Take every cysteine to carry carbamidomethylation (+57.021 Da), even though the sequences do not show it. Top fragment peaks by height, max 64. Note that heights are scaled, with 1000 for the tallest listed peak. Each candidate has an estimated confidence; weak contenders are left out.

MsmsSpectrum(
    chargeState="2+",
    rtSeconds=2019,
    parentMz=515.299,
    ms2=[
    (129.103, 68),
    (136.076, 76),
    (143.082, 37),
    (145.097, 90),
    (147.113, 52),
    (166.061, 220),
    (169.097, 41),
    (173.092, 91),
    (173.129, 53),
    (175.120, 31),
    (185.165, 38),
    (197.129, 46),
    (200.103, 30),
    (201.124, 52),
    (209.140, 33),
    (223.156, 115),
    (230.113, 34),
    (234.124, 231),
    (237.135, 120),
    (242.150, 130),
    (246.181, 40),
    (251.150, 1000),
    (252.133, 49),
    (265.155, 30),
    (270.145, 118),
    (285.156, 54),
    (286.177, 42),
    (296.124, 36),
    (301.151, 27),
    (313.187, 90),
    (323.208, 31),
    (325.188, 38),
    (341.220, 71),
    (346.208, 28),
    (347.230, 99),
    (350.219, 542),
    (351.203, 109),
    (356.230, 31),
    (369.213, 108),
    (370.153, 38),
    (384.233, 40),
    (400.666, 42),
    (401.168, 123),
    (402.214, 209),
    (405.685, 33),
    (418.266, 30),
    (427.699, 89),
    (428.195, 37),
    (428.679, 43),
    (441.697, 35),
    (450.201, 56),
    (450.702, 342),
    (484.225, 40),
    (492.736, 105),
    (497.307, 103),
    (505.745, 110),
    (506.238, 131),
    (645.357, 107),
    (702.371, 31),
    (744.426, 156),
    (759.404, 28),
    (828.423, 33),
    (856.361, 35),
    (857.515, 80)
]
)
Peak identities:
y7+ 744.426
y6+ 645.357
b2+ 173.092
a2+ 145.097
y8+ 857.515
y1-H2O+ 129.103
y1+ 147.113
b3+ 286.177
y3+ 346.208
Candidate peptides:
  TAIVEGLAQK 90%
Elemental formula: C45H80N12O15
Theoretical neutral mass: 1028.5866 Da
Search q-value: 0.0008
Observed mass: 1028.583 Da
Residues the ladder does not order: T1-A2, E5-L7, A8-Q9

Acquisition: The material is from Moorella thermoacetica ATCC 39073. The sample: strain: ATCC 39073. Protein digestion was performed with trypsin. The mass spectrometer used was Orbitrap Fusion Lumos, with HCD as the fragmentation method.